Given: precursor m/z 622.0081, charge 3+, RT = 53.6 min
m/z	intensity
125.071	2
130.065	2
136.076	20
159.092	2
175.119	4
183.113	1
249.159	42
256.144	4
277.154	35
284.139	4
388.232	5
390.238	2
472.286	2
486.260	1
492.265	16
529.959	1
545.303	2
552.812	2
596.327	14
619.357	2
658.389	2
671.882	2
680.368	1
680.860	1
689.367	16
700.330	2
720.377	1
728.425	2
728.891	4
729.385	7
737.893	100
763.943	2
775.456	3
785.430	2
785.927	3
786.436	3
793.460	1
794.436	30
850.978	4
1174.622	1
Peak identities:
* 136.08 = Y immonium
* 159.09 = W immonium
* 175.12 = y1
* 249.16 = a2
* 256.14 = internal PW-CO
* 277.15 = b2
* 284.14 = internal PW
* 388.23 = y6²⁺
* 390.24 = b3
* 472.29 = y4
* 492.27 = y12³⁺
* 529.96 = y13³⁺
* 552.81 = y9²⁺
* 596.33 = y10²⁺
* 619.36 = y5
* 680.37 = y11-H2O²⁺
* 680.86 = y11-NH3²⁺
* 689.37 = y11²⁺
* 700.33 = internal PWSTLD
* 728.89 = y12-H2O²⁺
* 729.39 = y12-NH3²⁺
* 737.89 = y12²⁺
* 775.46 = y6
* 785.43 = y13-H2O²⁺
* 785.93 = y13-NH3²⁺
* 786.44 = y13-NH3²⁺ M+1
* 794.44 = y13²⁺
* 850.98 = y14²⁺
* 1174.62 = y10-NH3
Peptide call: YLLPWSTLDRFPLSR
Reliability: very high
Other contenders: none in contention
Formula: C89H134N22O22; Precursor error: -1.0 ppm; Share of listed intensity explained: 95%; Cleavages seen: 10 of 14

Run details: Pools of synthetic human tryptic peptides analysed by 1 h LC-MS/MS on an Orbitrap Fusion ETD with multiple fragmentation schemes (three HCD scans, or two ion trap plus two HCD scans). Sample details: run type: standard. Fragmentation by HCD. Source: synthetic peptides.